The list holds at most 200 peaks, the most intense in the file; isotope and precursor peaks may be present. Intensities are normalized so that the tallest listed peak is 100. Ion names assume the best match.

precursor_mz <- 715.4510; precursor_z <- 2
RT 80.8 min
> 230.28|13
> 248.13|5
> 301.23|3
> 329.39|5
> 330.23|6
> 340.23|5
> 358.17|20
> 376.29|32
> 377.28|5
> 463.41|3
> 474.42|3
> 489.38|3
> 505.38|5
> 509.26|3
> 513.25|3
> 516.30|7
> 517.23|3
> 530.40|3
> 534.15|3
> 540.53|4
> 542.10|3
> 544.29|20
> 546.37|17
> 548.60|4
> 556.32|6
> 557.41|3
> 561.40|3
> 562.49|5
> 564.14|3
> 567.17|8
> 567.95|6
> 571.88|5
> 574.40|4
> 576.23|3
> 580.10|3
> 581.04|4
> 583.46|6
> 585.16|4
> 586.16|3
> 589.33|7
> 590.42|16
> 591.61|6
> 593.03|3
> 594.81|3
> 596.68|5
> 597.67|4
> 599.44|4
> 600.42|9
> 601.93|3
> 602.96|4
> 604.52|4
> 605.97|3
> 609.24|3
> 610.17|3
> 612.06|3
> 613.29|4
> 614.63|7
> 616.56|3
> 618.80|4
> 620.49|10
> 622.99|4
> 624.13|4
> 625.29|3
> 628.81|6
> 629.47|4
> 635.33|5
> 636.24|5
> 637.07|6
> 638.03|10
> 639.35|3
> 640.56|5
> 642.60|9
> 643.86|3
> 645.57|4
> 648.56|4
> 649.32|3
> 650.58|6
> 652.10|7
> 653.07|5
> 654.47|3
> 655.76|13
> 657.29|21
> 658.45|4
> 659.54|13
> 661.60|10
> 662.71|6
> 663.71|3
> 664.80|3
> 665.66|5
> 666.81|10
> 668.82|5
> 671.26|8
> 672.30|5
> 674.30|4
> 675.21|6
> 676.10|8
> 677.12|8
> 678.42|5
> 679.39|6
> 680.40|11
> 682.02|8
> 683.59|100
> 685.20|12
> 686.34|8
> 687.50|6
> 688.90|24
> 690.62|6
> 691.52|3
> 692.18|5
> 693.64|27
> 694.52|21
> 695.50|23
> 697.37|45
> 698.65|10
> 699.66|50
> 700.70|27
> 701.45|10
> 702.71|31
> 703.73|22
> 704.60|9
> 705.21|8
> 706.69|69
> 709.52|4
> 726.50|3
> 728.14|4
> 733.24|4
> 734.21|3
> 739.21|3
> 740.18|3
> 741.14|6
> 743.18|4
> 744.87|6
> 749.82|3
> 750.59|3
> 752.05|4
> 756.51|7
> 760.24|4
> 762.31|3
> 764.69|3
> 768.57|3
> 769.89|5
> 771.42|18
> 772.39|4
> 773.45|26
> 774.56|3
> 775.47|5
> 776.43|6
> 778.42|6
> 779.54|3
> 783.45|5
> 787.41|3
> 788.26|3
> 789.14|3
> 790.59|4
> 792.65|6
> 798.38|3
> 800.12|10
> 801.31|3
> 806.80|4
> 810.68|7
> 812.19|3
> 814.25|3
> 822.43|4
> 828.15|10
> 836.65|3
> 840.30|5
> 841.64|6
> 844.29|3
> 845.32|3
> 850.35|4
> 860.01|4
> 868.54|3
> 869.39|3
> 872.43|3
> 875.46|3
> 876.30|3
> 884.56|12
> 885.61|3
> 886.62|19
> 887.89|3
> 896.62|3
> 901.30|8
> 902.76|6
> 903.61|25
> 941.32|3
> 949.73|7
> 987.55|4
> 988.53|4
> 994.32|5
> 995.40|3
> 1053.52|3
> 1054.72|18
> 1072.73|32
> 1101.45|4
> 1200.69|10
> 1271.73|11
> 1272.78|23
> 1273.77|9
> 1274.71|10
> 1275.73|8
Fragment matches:
mz,ion
706.69,prec-H2O^2+
1072.73,y6
376.29,y1
773.45,y4
657.29,b3
544.29,b2
358.17,b1
886.62,y5
771.42,b4
546.37,y2
659.54,y3
884.56,b5
516.30,a2
330.23,a1
377.28,y1 13C
658.45,b3 13C
772.39,b4 13C
774.56,y4 13C
639.35,b3-H2O
885.61,b5 13C
Top candidate: (tmt)-QWINLK(ac)K(tmt), probability 0.99
Chemical formula: C62[13C]8H114N14[15N]2O15; Matched intensity: 20%; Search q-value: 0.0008; Protein match: ERI1 exoribonuclease 3 (ERI3, O43414); Residues: 271-277; Precursor neutral mass: 1428.887 Da; Order not shown by the fragments: none

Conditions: The analysed material came from Homo sapiens. The protease used was trypsin. Run on Orbitrap Fusion, fragmented with CID. MS2 resolution: low (0.5 m/z tolerance).